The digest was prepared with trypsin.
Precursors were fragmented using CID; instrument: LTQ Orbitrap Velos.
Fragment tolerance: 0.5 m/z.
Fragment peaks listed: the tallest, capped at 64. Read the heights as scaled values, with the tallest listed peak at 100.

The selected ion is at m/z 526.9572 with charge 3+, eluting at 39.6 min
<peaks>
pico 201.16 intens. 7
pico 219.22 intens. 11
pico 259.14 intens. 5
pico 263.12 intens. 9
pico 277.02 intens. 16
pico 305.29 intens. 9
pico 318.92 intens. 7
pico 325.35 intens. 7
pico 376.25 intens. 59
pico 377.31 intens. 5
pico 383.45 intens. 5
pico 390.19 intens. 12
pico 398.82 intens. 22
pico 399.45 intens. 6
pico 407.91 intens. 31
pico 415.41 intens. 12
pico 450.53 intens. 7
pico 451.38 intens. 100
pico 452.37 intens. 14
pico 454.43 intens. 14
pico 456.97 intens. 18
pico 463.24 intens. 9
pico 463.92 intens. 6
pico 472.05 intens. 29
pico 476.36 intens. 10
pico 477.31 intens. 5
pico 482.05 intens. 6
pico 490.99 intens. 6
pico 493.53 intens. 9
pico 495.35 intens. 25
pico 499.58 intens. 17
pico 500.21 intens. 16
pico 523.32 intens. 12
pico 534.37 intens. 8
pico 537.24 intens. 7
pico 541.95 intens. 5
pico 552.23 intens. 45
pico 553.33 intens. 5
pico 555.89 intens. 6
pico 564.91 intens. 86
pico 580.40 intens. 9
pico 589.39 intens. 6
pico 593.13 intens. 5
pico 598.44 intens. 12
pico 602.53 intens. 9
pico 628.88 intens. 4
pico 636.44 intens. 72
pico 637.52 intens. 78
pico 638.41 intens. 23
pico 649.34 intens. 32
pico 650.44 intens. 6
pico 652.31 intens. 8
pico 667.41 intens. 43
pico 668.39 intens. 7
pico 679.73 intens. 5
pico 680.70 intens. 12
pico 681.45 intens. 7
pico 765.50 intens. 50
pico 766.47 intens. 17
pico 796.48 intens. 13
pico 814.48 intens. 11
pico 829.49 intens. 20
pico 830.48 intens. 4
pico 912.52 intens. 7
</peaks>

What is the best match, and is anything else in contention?
  [iTRAQ8plex]-AFLEM[Oxidation]DTK[iTRAQ8plex] (0.99)

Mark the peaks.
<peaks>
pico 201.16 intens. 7 n/a
pico 219.22 intens. 11 n/a
pico 259.14 intens. 5 n/a
pico 263.12 intens. 9 n/a
pico 277.02 intens. 16 n/a
pico 305.29 intens. 9 n/a
pico 318.92 intens. 7 n/a
pico 325.35 intens. 7 n/a
pico 376.25 intens. 59 b1
pico 377.31 intens. 5 b1+i
pico 383.45 intens. 5 b4^2
pico 390.19 intens. 12 n/a
pico 398.82 intens. 22 y4-H2O^2
pico 399.45 intens. 6 n/a
pico 407.91 intens. 31 y4^2
pico 415.41 intens. 12 n/a
pico 450.53 intens. 7 n/a
pico 451.38 intens. 100 y1
pico 452.37 intens. 14 y1+i
pico 454.43 intens. 14 n/a
pico 456.97 intens. 18 b5^2
pico 463.24 intens. 9 y5-H2O^2
pico 463.92 intens. 6 n/a
pico 472.05 intens. 29 n/a
pico 476.36 intens. 10 n/a
pico 477.31 intens. 5 n/a
pico 482.05 intens. 6 n/a
pico 490.99 intens. 6 n/a
pico 493.53 intens. 9 n/a
pico 495.35 intens. 25 a2
pico 499.58 intens. 17 n/a
pico 500.21 intens. 16 n/a
pico 523.32 intens. 12 b2
pico 534.37 intens. 8 y2-H2O
pico 537.24 intens. 7 n/a
pico 541.95 intens. 5 n/a
pico 552.23 intens. 45 y2
pico 553.33 intens. 5 y2+i
pico 555.89 intens. 6 b7-H2O^2
pico 564.91 intens. 86 b7^2
pico 580.40 intens. 9 n/a
pico 589.39 intens. 6 n/a
pico 593.13 intens. 5 n/a
pico 598.44 intens. 12 n/a
pico 602.53 intens. 9 y7^2
pico 628.88 intens. 4 n/a
pico 636.44 intens. 72 b3
pico 637.52 intens. 78 n/a
pico 638.41 intens. 23 n/a
pico 649.34 intens. 32 n/a
pico 650.44 intens. 6 n/a
pico 652.31 intens. 8 n/a
pico 667.41 intens. 43 y3
pico 668.39 intens. 7 y3+i
pico 679.73 intens. 5 n/a
pico 680.70 intens. 12 n/a
pico 681.45 intens. 7 n/a
pico 765.50 intens. 50 b4
pico 766.47 intens. 17 b4+i
pico 796.48 intens. 13 y4-H2O
pico 814.48 intens. 11 y4
pico 829.49 intens. 20 n/a
pico 830.48 intens. 4 n/a
pico 912.52 intens. 7 b5
</peaks>

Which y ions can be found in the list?
y1, y2, y3, y4 and y7.

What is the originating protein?
Alpha-mannosidase 2 (Man2a1, P28494, Rattus norvegicus), residues 620 to 627.

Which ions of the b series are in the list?
b1, b2, b3, b4, b5 and b7.

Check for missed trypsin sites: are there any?
No site was missed.